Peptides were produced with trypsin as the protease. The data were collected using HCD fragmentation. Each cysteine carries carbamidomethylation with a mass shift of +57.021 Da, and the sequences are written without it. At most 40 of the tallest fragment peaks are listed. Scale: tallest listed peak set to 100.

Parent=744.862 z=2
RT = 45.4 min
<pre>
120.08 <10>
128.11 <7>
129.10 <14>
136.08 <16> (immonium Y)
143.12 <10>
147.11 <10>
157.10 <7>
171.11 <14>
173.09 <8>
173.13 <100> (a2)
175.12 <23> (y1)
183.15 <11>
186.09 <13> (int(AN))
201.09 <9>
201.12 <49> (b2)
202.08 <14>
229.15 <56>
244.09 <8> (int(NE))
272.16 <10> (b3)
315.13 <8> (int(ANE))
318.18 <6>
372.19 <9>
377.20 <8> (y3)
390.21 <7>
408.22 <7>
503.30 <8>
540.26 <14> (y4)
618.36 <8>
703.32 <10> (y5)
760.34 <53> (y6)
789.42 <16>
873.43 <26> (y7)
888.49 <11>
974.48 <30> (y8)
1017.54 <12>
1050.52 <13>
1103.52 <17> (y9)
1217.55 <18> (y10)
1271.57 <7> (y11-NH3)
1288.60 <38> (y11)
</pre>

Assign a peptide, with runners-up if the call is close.
TVANETLGYYMAR
Estimated probability: 99%
Likely co-fragmented peptide: VASNVEVGTQLGWK, charge 2, m/z 744.40; its peaks: y1 147.11, b2 171.11, b4 372.19, y3 390.21, y4 503.30, y7 789.42, y8 888.49, y9 1017.54